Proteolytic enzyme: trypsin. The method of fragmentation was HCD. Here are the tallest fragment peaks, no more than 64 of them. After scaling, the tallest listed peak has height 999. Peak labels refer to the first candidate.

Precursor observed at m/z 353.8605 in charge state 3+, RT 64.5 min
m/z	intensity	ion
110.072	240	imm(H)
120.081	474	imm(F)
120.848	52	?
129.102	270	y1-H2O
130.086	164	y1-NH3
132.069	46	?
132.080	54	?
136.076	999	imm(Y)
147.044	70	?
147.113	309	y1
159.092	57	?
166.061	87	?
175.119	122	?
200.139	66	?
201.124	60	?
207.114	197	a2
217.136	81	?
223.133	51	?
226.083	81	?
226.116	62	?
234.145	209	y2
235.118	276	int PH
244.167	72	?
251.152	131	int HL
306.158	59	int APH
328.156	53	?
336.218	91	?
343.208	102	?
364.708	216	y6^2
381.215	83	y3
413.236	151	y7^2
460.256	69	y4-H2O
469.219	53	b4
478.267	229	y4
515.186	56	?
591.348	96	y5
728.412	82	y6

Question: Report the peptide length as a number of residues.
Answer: Length: 9 residues.

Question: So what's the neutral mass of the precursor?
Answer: The neutral mass is 1058.560 Da, from (m/z − 1.00728) × 3.

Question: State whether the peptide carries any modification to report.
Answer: Negative.

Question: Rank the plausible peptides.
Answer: YAPHLPFSK - near certain

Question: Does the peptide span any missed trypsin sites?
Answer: The peptide contains none.